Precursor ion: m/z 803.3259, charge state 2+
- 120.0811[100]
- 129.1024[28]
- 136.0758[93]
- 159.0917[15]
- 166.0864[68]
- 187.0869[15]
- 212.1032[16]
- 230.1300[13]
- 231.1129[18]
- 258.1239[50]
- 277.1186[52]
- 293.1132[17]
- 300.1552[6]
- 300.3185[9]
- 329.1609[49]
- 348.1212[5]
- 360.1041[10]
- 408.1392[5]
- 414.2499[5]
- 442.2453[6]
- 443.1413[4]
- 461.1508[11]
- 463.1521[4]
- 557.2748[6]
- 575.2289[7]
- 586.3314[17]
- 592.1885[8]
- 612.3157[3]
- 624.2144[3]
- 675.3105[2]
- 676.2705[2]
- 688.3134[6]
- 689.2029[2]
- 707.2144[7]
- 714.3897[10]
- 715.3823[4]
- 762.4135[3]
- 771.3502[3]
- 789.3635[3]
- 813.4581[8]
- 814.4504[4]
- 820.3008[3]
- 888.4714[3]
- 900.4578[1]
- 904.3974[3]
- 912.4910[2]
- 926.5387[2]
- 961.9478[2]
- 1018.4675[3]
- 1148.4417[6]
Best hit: AWAIDMTDEDYEF
Reliability: secure
Lower-ranked matches: none
Modified residues: none
Chemical formula: C72H96N14O26S
Mass error: +2.0 ppm
Matched intensity: 73%
Bond coverage: 7 of 12
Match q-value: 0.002
Neutral mass: 1604.637 Da
Peptide ends: one end was not made by the enzyme
Residues the ladder does not order: A1-W2, D8-E12
Fragment annotation:
- 120.0811[100] "immonium F"
- 129.1024[28] "?"
- 136.0758[93] "immonium Y"
- 159.0917[15] "immonium W"
- 166.0864[68] "y1"
- 187.0869[15] "?"
- 212.1032[16] "?"
- 230.1300[13] "a2"
- 231.1129[18] "?"
- 258.1239[50] "b2"
- 277.1186[52] "y2-H2O"
- 293.1132[17] "internal YE"
- 300.1552[6] "internal AID"
- 300.3185[9] "?"
- 329.1609[49] "b3"
- 348.1212[5] "internal DMT"
- 360.1041[10] "internal DED"
- 408.1392[5] "internal EDY"
- 414.2499[5] "a4"
- 442.2453[6] "b4"
- 443.1413[4] "?"
- 461.1508[11] "internal TDED"
- 463.1521[4] "internal DMTD"
- 557.2748[6] "b5"
- 575.2289[7] "?"
- 586.3314[17] "?"
- 592.1885[8] "?"
- 612.3157[3] "?"
- 624.2144[3] "?"
- 675.3105[2] "?"
- 676.2705[2] "?"
- 688.3134[6] "b6"
- 689.2029[2] "?"
- 707.2144[7] "?"
- 714.3897[10] "?"
- 715.3823[4] "?"
- 762.4135[3] "?"
- 771.3502[3] "b7-H2O"
- 789.3635[3] "b7"
- 813.4581[8] "?"
- 814.4504[4] "?"
- 820.3008[3] "?"
- 888.4714[3] "?"
- 900.4578[1] "?"
- 904.3974[3] "?"
- 912.4910[2] "?"
- 926.5387[2] "?"
- 961.9478[2] "?"
- 1018.4675[3] "?"
- 1148.4417[6] "?"

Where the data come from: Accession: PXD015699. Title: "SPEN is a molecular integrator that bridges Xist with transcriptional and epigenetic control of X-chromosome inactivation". Sample species: Mus musculus. Experimental condition: material: nuclear extract; extract: GFP-trap immunoprecipitate. Digestion: trypsin. Fragmentation by HCD; spectra measured on Q Exactive HF-X.